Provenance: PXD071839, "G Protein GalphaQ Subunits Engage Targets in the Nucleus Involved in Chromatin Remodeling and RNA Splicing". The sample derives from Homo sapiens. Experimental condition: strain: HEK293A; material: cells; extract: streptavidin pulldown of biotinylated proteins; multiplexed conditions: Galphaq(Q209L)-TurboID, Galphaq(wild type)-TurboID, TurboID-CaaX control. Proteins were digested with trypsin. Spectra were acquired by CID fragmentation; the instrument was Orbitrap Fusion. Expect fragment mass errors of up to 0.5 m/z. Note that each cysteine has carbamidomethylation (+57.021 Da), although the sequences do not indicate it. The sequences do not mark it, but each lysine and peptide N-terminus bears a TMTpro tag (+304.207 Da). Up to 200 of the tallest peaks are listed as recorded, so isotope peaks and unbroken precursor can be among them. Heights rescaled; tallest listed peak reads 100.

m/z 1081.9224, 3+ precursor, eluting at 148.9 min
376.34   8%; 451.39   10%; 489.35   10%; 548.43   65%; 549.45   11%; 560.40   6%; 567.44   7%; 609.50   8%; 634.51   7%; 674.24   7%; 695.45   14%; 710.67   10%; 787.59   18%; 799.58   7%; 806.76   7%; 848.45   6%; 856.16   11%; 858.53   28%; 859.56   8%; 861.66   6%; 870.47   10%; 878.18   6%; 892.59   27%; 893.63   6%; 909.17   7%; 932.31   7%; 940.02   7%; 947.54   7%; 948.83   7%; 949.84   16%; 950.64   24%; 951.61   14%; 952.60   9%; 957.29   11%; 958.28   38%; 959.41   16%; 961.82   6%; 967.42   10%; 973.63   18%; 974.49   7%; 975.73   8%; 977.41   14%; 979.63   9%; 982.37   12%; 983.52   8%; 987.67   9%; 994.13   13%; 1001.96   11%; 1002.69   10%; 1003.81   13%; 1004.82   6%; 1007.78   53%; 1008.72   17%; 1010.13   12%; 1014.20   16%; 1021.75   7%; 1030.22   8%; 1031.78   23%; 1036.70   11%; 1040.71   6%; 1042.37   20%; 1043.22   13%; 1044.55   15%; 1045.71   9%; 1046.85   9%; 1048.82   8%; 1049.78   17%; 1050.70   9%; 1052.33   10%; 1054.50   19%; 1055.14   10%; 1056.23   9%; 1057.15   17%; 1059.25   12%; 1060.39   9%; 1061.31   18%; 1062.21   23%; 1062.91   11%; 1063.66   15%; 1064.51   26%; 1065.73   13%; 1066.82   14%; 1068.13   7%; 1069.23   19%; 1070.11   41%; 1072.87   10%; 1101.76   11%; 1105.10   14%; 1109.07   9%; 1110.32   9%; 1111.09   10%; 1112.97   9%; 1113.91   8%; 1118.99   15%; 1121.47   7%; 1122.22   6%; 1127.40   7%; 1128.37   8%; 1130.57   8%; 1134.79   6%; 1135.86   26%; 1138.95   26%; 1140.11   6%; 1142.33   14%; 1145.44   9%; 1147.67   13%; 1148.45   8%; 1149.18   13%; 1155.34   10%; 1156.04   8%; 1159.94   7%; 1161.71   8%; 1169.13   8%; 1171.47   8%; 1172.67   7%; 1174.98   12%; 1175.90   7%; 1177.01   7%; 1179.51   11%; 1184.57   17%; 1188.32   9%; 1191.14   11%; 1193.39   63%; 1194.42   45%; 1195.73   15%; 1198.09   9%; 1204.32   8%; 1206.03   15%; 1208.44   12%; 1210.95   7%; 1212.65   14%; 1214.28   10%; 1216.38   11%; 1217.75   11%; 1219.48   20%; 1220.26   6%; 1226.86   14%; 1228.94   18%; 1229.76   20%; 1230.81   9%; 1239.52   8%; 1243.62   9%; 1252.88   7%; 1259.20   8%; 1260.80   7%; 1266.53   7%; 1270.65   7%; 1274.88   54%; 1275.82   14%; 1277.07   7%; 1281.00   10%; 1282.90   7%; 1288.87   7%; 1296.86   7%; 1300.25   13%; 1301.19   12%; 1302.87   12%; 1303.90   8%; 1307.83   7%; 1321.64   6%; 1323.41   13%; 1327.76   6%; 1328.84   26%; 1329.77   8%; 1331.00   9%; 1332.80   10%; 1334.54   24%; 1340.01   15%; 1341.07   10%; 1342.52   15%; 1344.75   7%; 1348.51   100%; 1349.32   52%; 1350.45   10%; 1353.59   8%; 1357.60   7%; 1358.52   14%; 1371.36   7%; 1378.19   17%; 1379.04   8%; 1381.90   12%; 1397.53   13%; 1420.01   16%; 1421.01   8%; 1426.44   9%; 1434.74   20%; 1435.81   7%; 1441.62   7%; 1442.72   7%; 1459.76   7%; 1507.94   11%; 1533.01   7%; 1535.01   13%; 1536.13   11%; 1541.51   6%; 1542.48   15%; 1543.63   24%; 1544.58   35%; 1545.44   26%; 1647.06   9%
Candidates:
1) AIANLYGPLMALN(+0.98)HMVQQDYFPK - 70%
2) AIANLYGPLMALNHMVQQDYFPK via the M+1 peak - 10%
Precursor neutral mass: 3242.745 Da
Annotated peaks (best match): [(451.39, "y(1)"), (548.43, "y(2)"), (695.45, "y(3)"), (858.53, "y(4)"), (973.63, "y(5)"), (1229.76, "y(7)"), (1328.84, "y(8)"), (1459.76, "y(9)"), (1014.20, "y(14)++"), (1070.11, "y(15)++"), (1147.67, "y(17)++"), (376.34, "b(1)"), (489.35, "b(2)"), (560.40, "b(3)"), (787.59, "b(5)"), (950.64, "b(6)"), (1007.78, "b(7)"), (1217.75, "b(9)"), (710.67, "b(11)++"), (1533.01, "b(12)"), (958.28, "b(15)++"), (1193.39, "b(19)++"), (1274.88, "b(20)++"), (1348.51, "b(21)++"), (1397.53, "b(22)++"), (1212.65, "y(7)-NH3"), (549.45, "y(2) M+1"), (859.56, "y(4) M+1"), (951.61, "b(6) M+1"), (974.49, "y(5) M+1"), (1008.72, "b(7) M+1"), (1230.81, "y(7) M+1"), (1329.77, "y(8) M+1")]